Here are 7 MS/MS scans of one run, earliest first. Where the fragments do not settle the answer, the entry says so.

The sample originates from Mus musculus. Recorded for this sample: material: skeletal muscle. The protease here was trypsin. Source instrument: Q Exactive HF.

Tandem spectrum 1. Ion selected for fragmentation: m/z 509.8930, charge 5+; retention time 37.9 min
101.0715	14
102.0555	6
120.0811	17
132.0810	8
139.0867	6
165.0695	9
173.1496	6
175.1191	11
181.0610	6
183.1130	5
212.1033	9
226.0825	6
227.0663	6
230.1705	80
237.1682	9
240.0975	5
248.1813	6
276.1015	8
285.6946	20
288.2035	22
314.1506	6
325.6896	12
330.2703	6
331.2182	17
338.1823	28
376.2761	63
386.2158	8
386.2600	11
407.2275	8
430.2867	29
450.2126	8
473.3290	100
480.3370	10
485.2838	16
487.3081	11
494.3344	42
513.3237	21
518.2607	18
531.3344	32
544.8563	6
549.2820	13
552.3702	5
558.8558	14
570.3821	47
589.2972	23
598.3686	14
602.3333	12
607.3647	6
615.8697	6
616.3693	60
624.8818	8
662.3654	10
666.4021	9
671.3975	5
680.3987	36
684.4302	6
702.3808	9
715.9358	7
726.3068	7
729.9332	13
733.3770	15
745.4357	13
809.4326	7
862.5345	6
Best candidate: [+229.1629]-TVTVK[+229.1629]EDQVM[+15.9949]QQNPPK[+229.1629]
Conf.: firm
Alternative assignments: none found
Observed mass: 2544.429 Da
Matched peaks: 101.0715 is imm. Q | 102.0555 is imm. E | 212.1033 is int. NP | 230.1705 is cleaved tag | 237.1682 is y2++ | 276.1015 is int. M[+15.9949]Q | 285.6946 is y3++ | 331.2182 is b1 | 376.2761 is y1 | 430.2867 is b2 | 473.3290 is y2 | 487.3081 is int. K[+229.1629]E | 494.3344 is b5++ | 513.3237 is b3-H2O | 531.3344 is b3 | 552.3702 is y3-H2O | 558.8558 is b6++ | 570.3821 is y3 | 602.3333 is int. K[+229.1629]ED | 607.3647 is b7-H2O++ | 616.3693 is b7++ | 671.3975 is b8-H2O++ | 680.3987 is b8++ | 684.4302 is y4 | 729.9332 is b9++

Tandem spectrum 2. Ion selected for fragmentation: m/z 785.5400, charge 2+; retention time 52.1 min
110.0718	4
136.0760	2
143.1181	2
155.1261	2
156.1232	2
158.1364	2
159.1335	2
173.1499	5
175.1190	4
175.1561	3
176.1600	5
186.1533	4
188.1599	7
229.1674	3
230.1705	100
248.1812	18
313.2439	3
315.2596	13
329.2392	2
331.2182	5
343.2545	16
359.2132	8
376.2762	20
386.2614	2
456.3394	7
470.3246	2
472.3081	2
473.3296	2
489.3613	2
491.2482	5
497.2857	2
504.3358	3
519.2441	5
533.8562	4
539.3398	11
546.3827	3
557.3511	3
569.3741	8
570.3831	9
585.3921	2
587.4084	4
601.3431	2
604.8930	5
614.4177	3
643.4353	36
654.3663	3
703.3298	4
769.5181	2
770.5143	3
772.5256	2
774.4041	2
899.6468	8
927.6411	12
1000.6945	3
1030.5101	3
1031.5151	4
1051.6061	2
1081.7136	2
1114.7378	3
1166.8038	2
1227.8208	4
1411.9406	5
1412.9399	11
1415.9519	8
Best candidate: [+229.1629]-LLNK[+229.1629]PGLK[+229.1629]
Conf.: tentative
Alternative assignments: [+229.1629]-ILNK[+229.1629]PGLK[+229.1629], tentative
I/L variants: identical fragment masses.
Observed mass: 1569.065 Da
Matched peaks (top candidate): 230.1705 is cleaved tag | 315.2596 is a1 | 343.2545 is b1 | 376.2762 is y1 | 456.3394 is b2 | 489.3613 is y2 | 504.3358 is b5-NH3++ | 546.3827 is y3 | 570.3831 is b3 | 585.3921 is int. LNK[+229.1629] | 614.4177 is y7++ | 643.4353 is y4 | 899.6468 is a4 | 927.6411 is b4 | 1000.6945 is y5 | 1081.7136 is b6 | 1114.7378 is y6 | 1227.8208 is y7

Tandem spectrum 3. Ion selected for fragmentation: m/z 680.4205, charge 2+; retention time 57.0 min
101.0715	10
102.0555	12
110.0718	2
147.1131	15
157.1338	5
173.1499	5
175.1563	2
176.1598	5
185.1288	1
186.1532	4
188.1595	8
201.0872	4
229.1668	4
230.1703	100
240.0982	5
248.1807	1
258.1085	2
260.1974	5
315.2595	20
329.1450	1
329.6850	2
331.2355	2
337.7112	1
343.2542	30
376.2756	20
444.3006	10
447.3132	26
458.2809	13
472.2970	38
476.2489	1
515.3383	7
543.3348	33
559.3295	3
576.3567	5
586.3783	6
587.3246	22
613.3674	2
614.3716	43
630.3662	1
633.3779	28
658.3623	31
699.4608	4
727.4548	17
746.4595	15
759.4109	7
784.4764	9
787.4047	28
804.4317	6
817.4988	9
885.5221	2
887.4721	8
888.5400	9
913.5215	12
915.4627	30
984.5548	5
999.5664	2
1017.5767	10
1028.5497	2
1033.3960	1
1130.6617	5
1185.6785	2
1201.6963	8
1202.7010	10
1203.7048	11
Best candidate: [+229.1629]-LEAALGEAK[+229.1629]
Conf.: firm
Alternative assignments: none found
Observed mass: 1358.826 Da
Matched peaks: 102.0555 is imm. E | 157.1338 is int. AL-CO | 185.1288 is int. AL | 201.0872 is int. EA | 230.1703 is cleaved tag | 240.0982 is int. GEA-H2O | 258.1085 is int. GEA | 315.2595 is a1 | 343.2542 is b1 | 376.2756 is y1 | 444.3006 is a2 | 447.3132 is y2 | 472.2970 is b2 | 515.3383 is a3 | 543.3348 is b3 | 559.3295 is y3-NH3 | 576.3567 is y3 | 586.3783 is a4 | 614.3716 is b4 | 633.3779 is y4 | 699.4608 is a5 | 727.4548 is b5 | 746.4595 is y5 | 784.4764 is b6 | 817.4988 is y6 | 885.5221 is a7 | 888.5400 is y7 | 913.5215 is b7 | 984.5548 is b8 | 999.5664 is y8-H2O | 1017.5767 is y8

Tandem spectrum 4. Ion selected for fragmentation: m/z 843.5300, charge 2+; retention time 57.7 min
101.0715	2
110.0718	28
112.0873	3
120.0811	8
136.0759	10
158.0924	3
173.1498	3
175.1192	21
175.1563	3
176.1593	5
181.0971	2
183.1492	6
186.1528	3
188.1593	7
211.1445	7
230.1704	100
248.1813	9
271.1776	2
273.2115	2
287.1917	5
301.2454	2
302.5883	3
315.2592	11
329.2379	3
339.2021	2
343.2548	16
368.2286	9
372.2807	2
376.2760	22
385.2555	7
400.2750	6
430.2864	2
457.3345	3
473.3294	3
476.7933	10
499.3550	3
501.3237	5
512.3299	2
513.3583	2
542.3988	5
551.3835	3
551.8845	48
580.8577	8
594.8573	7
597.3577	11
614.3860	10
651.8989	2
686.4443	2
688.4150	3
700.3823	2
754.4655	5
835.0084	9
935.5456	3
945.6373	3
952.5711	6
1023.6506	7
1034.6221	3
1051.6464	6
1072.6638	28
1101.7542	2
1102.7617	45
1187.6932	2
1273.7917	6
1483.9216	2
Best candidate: [+229.1629]-LRDPLQVHLPLR
Conf.: good
Alternative assignments: none found
Observed mass: 1685.045 Da
Matched peaks: 101.0715 is imm. Q | 110.0718 is imm. H | 112.0873 is imm. R-NH3 | 158.0924 is y1-NH3 | 175.1192 is y1 | 230.1704 is cleaved tag | 271.1776 is y2-NH3 | 315.2592 is a1 | 339.2021 is int. PLQ | 343.2548 is b1 | 368.2286 is y3-NH3 | 385.2555 is y3 | 476.7933 is b6++ | 499.3550 is b2 | 594.8573 is b8++ | 597.3577 is b3-NH3 | 614.3860 is b3 | 688.4150 is int. PLQVHL | 835.0084 is precursor-NH3++ | 935.5456 is b6-NH3 | 952.5711 is b6 | 1023.6506 is a7 | 1034.6221 is b7-NH3 | 1051.6464 is b7 | 1072.6638 is y9 | 1187.6932 is y10

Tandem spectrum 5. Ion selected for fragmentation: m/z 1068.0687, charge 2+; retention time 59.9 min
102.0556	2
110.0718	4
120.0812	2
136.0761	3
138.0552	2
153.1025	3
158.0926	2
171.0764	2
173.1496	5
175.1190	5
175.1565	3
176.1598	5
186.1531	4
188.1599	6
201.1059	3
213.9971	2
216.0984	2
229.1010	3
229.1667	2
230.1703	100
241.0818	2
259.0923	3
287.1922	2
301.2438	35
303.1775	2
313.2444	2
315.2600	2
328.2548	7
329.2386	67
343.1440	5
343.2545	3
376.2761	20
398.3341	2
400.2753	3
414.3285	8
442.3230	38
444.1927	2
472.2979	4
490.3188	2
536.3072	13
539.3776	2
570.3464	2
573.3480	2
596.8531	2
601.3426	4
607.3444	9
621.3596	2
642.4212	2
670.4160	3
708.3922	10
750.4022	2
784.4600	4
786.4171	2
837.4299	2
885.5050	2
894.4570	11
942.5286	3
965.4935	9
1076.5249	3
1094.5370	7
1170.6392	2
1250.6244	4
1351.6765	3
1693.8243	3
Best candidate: [+229.1629]-VLPMNTGVEAGETAC[+57.0215]K[+229.1629]
Conf.: firm
Alternative assignments: none found
Observed mass: 2134.123 Da
Matched peaks: 102.0556 is imm. E | 201.1059 is int. PM-CO | 216.0984 is int. NT | 229.1010 is int. PM | 230.1703 is cleaved tag | 301.2438 is a1 | 329.2386 is b1 | 343.1440 is int. PMN | 376.2761 is y1 | 414.3285 is a2 | 442.3230 is b2 | 444.1927 is int. PMNT | 536.3072 is y2 | 539.3776 is b3 | 607.3444 is y3 | 642.4212 is a4 | 670.4160 is b4 | 708.3922 is y4 | 784.4600 is b5 | 837.4299 is y5 | 885.5050 is b6 | 894.4570 is y6 | 942.5286 is b7 | 965.4935 is y7 | 1076.5249 is y8-H2O | 1094.5370 is y8 | 1170.6392 is b9 | 1250.6244 is y10 | 1351.6765 is y11 | 1693.8243 is y14
Further peaks fit a co-eluting peptide: [+229.1629]-LEEAGGATSVQIEMNK[+229.1629] (2+, m/z 1068.08): 472.2979 is b2 | 490.3188 is y2 | 601.3426 is b3 | 621.3596 is y3 | 750.4022 is y4 | 786.4171 is b6

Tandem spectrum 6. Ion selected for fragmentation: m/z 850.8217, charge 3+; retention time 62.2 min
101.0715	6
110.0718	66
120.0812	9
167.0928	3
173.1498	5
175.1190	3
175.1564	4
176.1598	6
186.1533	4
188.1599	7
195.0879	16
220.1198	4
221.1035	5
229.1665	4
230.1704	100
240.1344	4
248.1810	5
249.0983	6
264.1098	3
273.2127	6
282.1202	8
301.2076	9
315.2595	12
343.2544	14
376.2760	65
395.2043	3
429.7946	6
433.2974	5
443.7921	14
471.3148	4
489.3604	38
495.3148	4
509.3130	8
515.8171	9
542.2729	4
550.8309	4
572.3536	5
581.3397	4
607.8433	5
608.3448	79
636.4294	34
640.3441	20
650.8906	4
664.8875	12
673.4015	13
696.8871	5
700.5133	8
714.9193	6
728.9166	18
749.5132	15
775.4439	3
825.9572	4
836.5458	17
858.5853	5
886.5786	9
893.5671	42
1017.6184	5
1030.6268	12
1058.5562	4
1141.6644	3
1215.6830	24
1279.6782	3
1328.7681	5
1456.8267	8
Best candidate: [+229.1629]-LK[+229.1629]GEMM[+15.9949]DLQHGSLFLK[+229.1629]
Conf.: firm
Alternative assignments: none found
Observed mass: 2549.443 Da
Matched peaks: 101.0715 is imm. Q | 110.0718 is imm. H | 120.0812 is imm. F | 167.0928 is int. HG-CO | 195.0879 is int. HG | 230.1704 is cleaved tag | 264.1098 is int. HGS-H2O | 282.1202 is int. HGS | 315.2595 is a1 | 343.2544 is b1 | 376.2760 is y1 | 395.2043 is int. HGSL | 443.7921 is b4++ | 489.3604 is y2 | 509.3130 is b5++ | 515.8171 is y7++ | 636.4294 is y3 | 640.3441 is b7++ | 696.8871 is b8++ | 700.5133 is b2 | 749.5132 is y4 | 836.5458 is y5 | 858.5853 is a4 | 886.5786 is b4 | 893.5671 is y6 | 1017.6184 is b5 | 1030.6268 is y7 | 1141.6644 is y8-NH3 | 1215.6830 is b7-CH4SO | 1279.6782 is b7 | 1328.7681 is b8-CH4SO | 1456.8267 is b9-CH4SO

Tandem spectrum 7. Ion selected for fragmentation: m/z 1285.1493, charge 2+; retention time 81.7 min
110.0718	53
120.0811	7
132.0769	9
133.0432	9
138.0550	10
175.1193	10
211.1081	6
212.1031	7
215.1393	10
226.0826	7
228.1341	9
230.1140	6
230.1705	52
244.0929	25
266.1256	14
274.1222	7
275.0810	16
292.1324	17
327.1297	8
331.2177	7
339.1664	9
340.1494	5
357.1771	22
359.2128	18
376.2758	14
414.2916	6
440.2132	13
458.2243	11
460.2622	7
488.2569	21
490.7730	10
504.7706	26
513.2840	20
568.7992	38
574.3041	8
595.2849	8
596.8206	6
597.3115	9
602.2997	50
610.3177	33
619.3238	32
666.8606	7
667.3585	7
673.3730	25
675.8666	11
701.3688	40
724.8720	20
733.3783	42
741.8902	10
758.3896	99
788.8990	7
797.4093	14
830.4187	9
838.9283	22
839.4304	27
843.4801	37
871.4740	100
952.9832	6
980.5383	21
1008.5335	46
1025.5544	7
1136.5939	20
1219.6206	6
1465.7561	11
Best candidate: [+229.1629]-EENVGLHQTLDQTLNELNC[+57.0215]I
Conf.: firm
Alternative assignments: none found
Observed mass: 2568.284 Da
Matched peaks: 110.0718 is imm. H | 133.0432 is imm. C(cam) | 212.1031 is int. QT-H2O | 215.1393 is int. TL | 226.0826 is int. EN-H2O | 228.1341 is int. LN | 230.1140 is int. QT | 230.1705 is cleaved tag | 244.0929 is int. EN | 266.1256 is int. HQ | 274.1222 is y2-H2O | 275.0810 is int. NC[+57.0215] | 292.1324 is y2 | 331.2177 is a1 | 357.1771 is int. LDQ | 359.2128 is b1 | 458.2243 is int. QTLD | 460.2622 is a2 | 488.2569 is b2 | 574.3041 is a3 | 602.2997 is b3 | 666.8606 is b10-H2O++ | 667.3585 is b10-NH3++ | 673.3730 is a4 | 675.8666 is b10++ | 701.3688 is b4 | 724.8720 is b11-NH3++ | 733.3783 is b11++ | 758.3896 is b5 | 788.8990 is b12-NH3++ | 797.4093 is b12++ | 838.9283 is b13-H2O++ | 839.4304 is b13-H2O++ iso1 | 843.4801 is a6 | 871.4740 is b6 | 952.9832 is b15-NH3++ | 980.5383 is a7 | 1008.5335 is b7 | 1136.5939 is b8 | 1219.6206 is b9-H2O | 1465.7561 is b11